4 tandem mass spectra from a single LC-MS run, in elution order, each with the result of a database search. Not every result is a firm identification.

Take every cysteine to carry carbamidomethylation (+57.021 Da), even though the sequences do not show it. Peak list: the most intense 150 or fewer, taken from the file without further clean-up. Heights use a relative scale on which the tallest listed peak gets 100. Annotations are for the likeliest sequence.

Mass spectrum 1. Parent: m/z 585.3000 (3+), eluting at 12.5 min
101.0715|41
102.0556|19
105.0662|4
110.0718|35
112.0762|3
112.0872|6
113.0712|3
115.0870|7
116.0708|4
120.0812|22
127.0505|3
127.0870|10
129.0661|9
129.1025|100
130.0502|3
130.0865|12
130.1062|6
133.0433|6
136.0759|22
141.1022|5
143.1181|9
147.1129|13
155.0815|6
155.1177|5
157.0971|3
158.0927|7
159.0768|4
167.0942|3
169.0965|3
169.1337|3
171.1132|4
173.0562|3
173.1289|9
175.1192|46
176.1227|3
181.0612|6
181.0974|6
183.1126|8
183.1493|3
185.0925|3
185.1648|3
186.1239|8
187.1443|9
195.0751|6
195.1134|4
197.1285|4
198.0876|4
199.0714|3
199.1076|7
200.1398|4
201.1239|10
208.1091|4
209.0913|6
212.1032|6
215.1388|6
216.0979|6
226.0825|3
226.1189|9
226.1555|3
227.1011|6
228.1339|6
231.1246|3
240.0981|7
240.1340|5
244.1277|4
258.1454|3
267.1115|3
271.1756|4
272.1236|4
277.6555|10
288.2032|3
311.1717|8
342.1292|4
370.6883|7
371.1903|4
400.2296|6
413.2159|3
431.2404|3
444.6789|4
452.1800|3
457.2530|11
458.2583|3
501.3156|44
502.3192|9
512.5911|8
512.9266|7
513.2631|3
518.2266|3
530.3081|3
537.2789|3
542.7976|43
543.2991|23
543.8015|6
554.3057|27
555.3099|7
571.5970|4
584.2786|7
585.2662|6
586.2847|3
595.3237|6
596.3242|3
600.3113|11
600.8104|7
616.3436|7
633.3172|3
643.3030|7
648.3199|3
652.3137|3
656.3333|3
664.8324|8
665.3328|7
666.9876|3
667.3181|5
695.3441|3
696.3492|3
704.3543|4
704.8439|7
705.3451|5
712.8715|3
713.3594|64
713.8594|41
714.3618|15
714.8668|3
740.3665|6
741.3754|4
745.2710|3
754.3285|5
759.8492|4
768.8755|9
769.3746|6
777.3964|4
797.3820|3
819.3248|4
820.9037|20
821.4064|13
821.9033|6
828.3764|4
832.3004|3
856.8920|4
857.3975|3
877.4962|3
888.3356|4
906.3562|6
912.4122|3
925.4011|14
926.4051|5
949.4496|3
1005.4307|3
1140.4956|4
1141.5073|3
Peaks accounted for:
* 101.0715 = Imm-Q
* 102.0556 = Imm-E
* 112.0872 = Imm-R-NH3
* 158.0927 = y1-NH3
* 173.1289 = a2
* 175.1192 = y1
* 176.1227 = y1 13C
* 183.1126 = b2-H2O
* 201.1239 = b2
* 271.1756 = y2-NH3
* 288.2032 = y2
* 311.1717 = b3-H2O
* 342.1292 = PED internal
* 501.3156 = y4
* 502.3192 = y4 13C
* 542.7976 = y9++
* 543.2991 = y9++ 13C
* 543.8015 = y9++ 13C2
* 585.2662 = PEDSR internal
* 600.3113 = y10++
* 600.8104 = y10++ 13C
* 616.3436 = y5
* 664.8324 = y11++
* 665.3328 = y11++ 13C
* 704.3543 = y12-H2O++
* 704.8439 = y12-NH3++
* 705.3451 = y12-NH3++ 13C
* 713.3594 = y12++
* 713.8594 = y12++ 13C
* 714.3618 = y12++ 13C2
* 714.8668 = y12++ 13C3
* 768.8755 = y13-NH3++
* 769.3746 = y13-NH3++ 13C
* 777.3964 = y13++
* 820.9037 = y14++
* 821.4064 = y14++ 13C
* 821.9033 = y14++ 13C2
Matches:
1) ISQPEDSRQPN(deam)NVIR (prob. 0.98)
Calculated mass: 1752.8755 Da; Protein's organism: Homo sapiens

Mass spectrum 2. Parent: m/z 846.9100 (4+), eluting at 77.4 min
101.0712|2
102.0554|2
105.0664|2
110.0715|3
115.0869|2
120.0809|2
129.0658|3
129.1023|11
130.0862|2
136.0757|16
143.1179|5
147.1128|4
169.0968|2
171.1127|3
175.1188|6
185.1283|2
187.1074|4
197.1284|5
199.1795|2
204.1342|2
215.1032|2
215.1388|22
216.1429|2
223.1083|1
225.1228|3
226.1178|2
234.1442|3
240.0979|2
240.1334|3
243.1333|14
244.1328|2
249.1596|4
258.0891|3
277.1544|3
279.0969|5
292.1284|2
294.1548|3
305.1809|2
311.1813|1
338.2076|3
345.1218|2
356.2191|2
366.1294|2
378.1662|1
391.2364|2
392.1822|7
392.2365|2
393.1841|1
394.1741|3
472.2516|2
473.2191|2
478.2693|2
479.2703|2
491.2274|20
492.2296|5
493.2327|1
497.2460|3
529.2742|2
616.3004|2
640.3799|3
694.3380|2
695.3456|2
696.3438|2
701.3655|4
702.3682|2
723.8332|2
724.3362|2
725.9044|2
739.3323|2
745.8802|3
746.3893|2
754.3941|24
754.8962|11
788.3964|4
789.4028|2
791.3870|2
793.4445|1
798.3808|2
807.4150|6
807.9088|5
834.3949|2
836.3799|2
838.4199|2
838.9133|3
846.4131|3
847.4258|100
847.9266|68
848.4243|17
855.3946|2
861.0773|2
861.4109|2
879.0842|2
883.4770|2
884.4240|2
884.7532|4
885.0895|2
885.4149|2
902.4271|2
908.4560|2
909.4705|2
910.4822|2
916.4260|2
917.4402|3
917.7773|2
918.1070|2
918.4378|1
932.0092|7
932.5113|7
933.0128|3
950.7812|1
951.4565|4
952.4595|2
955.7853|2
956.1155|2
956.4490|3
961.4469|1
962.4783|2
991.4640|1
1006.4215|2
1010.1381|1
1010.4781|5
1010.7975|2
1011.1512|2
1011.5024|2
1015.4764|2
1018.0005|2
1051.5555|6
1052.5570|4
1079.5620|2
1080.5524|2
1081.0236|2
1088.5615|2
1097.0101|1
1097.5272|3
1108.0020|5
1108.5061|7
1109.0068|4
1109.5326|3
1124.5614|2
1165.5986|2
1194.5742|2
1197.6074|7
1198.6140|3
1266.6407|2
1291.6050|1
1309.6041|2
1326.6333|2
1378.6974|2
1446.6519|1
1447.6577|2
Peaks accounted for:
* 101.0712 = Imm-Q
* 102.0554 = a1
* 110.0715 = Imm-H
* 129.1023 = y1-H2O
* 130.0862 = y1-NH3
* 136.0757 = Imm-Y
* 147.1128 = y1
* 215.1388 = a2
* 216.1429 = a2 13C
* 225.1228 = b2-H2O
* 234.1442 = y2
* 243.1333 = b2
* 338.2076 = b3-H2O
* 345.1218 = PCS internal
* 356.2191 = b3
* 378.1662 = YDV internal
* 392.1822 = LYD internal
* 393.1841 = LYD internal 13C
* 394.1741 = y3
* 473.2191 = y4-H2O
* 491.2274 = y4
* 492.2296 = y4 13C
* 493.2327 = y4 13C2
* 616.3004 = b5-H2O
* 701.3655 = y6
* 702.3682 = y6 13C
* 723.8332 = y12++
* 724.3362 = y12++ 13C
* 788.3964 = y7
* 789.4028 = y7 13C
* 791.3870 = b14++
* 836.3799 = y14-H2O++
* 861.0773 = y22+++
* 861.4109 = y22+++ 13C
* 884.7532 = y23+++
* 885.0895 = y23+++ 13C
* 902.4271 = y15++
* 951.4565 = y8
* 952.4595 = y8 13C
* 961.4469 = b17-NH3++
* 1010.4781 = y26+++
* 1079.5620 = y9
* 1097.5272 = y18++
* 1194.5742 = y10
* 1291.6050 = y11-H2O
* 1309.6041 = y11
* 1446.6519 = y12
* 1447.6577 = y12 13C
Matches:
1) ELLYDVAGSDKYQVNN(deam)KHDDKYSPLPCSK (prob. 0.35)
2) ELLYDVAGSDKYQVNNKHDDKYSPLPCSK selected as M+1 (prob. 0.30)
3) ELLYDVAGSDKYQVN(deam)NKHDDKYSPLPCSK (prob. 0.30)
Protein's organism: Homo sapiens

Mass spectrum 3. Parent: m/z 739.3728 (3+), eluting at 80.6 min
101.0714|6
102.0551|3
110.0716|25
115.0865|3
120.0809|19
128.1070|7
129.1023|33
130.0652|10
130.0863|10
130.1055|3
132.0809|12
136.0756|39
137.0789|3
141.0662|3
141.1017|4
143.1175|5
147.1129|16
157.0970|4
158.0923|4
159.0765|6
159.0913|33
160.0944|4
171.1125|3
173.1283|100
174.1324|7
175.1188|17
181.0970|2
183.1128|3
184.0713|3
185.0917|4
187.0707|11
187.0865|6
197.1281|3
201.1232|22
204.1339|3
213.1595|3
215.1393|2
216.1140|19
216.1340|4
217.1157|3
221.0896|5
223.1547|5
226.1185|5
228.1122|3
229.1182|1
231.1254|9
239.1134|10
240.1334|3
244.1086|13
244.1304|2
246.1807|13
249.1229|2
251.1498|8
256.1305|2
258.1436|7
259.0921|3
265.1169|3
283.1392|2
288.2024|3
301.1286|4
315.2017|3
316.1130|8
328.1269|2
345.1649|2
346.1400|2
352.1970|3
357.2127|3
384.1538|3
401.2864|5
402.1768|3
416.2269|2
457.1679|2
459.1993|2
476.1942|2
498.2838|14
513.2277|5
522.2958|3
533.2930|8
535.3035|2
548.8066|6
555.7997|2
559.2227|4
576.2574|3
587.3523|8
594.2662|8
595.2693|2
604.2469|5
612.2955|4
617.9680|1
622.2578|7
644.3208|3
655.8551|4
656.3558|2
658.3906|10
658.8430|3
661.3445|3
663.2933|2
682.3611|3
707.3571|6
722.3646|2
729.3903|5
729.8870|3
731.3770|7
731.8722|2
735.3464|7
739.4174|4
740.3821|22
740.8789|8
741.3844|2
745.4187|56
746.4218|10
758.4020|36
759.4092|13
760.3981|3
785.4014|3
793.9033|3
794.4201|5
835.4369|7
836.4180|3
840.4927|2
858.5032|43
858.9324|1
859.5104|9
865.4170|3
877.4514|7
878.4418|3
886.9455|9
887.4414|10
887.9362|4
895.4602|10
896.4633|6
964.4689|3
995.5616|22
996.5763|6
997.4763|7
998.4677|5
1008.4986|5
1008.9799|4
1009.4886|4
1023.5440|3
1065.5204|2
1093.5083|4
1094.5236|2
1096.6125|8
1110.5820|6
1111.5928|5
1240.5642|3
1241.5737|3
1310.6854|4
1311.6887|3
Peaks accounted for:
* 101.0714 = Imm-Q
* 102.0551 = Imm-E
* 110.0716 = Imm-H
* 120.0809 = Imm-F
* 129.1023 = y1-H2O
* 130.0863 = y1-NH3
* 130.1055 = y1-H2O 13C
* 147.1129 = y1
* 159.0913 = Imm-W
* 160.0944 = Imm-W 13C
* 173.1283 = a2
* 174.1324 = a2 13C
* 183.1128 = b2-H2O
* 201.1232 = b2
* 240.1334 = b3-H2O
* 246.1807 = y2
* 258.1436 = b3
* 283.1392 = PQG internal
* 301.1286 = GWG internal
* 316.1130 = GEE internal
* 357.2127 = y3-H2O
* 513.2277 = PQGTE internal
* 533.2930 = y5
* 555.7997 = y10++
* 612.2955 = PQGTEV internal
* 644.3208 = y6-NH3
* 655.8551 = y12++
* 656.3558 = y12++ 13C
* 661.3445 = y6
* 729.3903 = y13++
* 729.8870 = y13++ 13C
* 758.4020 = y7
* 759.4092 = y7 13C
* 785.4014 = y14-NH3++
* 793.9033 = y14++
* 877.4514 = y8-H2O
* 878.4418 = y8-NH3
* 886.9455 = y16++
* 887.4414 = y16++ 13C
* 887.9362 = y16++ 13C2
* 895.4602 = y8
* 896.4633 = y8 13C
* 1008.4986 = y18++
* 1023.5440 = y9
* 1110.5820 = y10
* 1111.5928 = y10 13C
* 1310.6854 = y12
* 1311.6887 = y12 13C
Matches:
1) SIGWGEEFSLSKHPQGTEVK (prob. 0.99)
Calculated mass: 2215.0909 Da; Protein's organism: Homo sapiens

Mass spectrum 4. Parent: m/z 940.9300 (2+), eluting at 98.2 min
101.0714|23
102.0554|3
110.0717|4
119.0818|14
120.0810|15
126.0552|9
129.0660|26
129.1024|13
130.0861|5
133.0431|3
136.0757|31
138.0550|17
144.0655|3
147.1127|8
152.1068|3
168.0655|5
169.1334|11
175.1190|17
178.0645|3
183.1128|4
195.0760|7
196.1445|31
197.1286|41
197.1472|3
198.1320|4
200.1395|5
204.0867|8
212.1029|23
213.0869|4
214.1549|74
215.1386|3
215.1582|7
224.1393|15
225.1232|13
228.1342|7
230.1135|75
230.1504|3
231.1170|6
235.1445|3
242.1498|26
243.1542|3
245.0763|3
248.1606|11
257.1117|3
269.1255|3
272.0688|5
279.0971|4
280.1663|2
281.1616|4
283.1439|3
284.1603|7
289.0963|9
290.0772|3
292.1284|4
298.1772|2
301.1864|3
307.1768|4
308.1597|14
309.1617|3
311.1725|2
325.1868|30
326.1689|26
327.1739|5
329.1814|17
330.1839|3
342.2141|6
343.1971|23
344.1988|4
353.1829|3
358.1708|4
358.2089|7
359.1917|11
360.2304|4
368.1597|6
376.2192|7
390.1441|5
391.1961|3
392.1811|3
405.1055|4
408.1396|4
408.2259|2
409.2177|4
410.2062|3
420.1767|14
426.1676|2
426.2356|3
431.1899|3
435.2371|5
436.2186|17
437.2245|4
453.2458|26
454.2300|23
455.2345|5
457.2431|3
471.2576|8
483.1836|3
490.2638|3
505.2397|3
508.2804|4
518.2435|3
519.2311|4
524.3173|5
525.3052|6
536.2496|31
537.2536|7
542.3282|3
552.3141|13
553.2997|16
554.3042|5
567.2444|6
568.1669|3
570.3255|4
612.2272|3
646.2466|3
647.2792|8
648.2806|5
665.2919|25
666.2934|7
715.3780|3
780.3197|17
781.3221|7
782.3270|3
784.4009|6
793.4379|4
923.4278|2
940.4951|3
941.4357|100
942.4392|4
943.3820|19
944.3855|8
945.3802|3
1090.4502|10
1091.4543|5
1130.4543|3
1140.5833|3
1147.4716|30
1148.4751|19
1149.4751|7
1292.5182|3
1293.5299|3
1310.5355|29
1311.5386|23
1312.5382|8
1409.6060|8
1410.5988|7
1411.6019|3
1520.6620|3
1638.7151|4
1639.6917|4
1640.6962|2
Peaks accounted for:
* 101.0714 = a1
* 102.0554 = Imm-E
* 120.0810 = Imm-F
* 129.1024 = y1-H2O
* 130.0861 = y1-NH3
* 133.0431 = Imm-C(cam)
* 136.0757 = Imm-Y
* 147.1127 = y1
* 197.1286 = IT-H2O internal
* 198.1320 = IT-H2O internal 13C
* 200.1395 = QV-CO internal
* 212.1029 = TQ-H2O internal
* 214.1549 = a2
* 215.1386 = IT internal
* 215.1582 = a2 13C
* 224.1393 = b2-H2O
* 225.1232 = b2-NH3
* 228.1342 = QV internal
* 230.1135 = TQ internal
* 230.1504 = y2-H2O
* 231.1170 = TQ internal 13C
* 242.1498 = b2
* 243.1542 = b2 13C
* 245.0763 = DE internal
* 248.1606 = y2
* 279.0971 = YD internal
* 289.0963 = CQ internal
* 311.1725 = TQV-H2O internal
* 325.1868 = b3-H2O
* 326.1689 = b3-NH3
* 327.1739 = b3-NH3 13C
* 329.1814 = TQV internal
* 330.1839 = TQV internal 13C
* 343.1971 = b3
* 344.1988 = b3 13C
* 358.2089 = y3-H2O
* 359.1917 = y3-NH3
* 368.1597 = YGF internal
* 376.2192 = y3
* 390.1441 = CQT internal
* 391.1961 = QVY internal
* 405.1055 = DEC internal
* 408.1396 = YDE internal
* 426.1676 = FYD internal
* 453.2458 = b4-H2O
* 454.2300 = b4-NH3
* 455.2345 = b4-NH3 13C
* 471.2576 = b4
* 483.1836 = GFYD internal
* 518.2435 = y4-H2O
* 536.2496 = y4
* 537.2536 = y4 13C
* 542.3282 = a5
* 552.3141 = b5-H2O
* 553.2997 = b5-NH3
* 554.3042 = b5-NH3 13C
* 568.1669 = YDEC internal
* 570.3255 = b5
* 647.2792 = y5-H2O
* 648.2806 = y5-H2O 13C
* 665.2919 = y5
* 666.2934 = y5 13C
* 715.3780 = b6-H2O
* 780.3197 = y6
* 781.3221 = y6 13C
* 782.3270 = y6 13C2
* 943.3820 = y7
* 944.3855 = y7 13C
* 1090.4502 = y8
* 1091.4543 = y8 13C
* 1130.4543 = y9-NH3
* 1147.4716 = y9
* 1148.4751 = y9 13C
* 1149.4751 = y9 13C2
* 1292.5182 = y10-H2O
* 1293.5299 = y10-H2O 13C
* 1310.5355 = y10
* 1311.5386 = y10 13C
* 1312.5382 = y10 13C2
* 1409.6060 = y11
* 1410.5988 = y11 13C
* 1411.6019 = y11 13C2
* 1638.7151 = y13
Matches:
1) QITQVYGFYDECQTK selected as M+1 (prob. 0.90)
Calculated mass: 1878.8458 Da; Protein's organism: Homo sapiens

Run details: The sample derives from Homo sapiens. Sample details: strain: ZR-75-1; material: cultured breast cancer cells; health: breast carcinoma cell line; method: label-free LC-MS/MS, Q Exactive. Digestion of the proteins employed trypsin. Note that fragmentation was by HCD.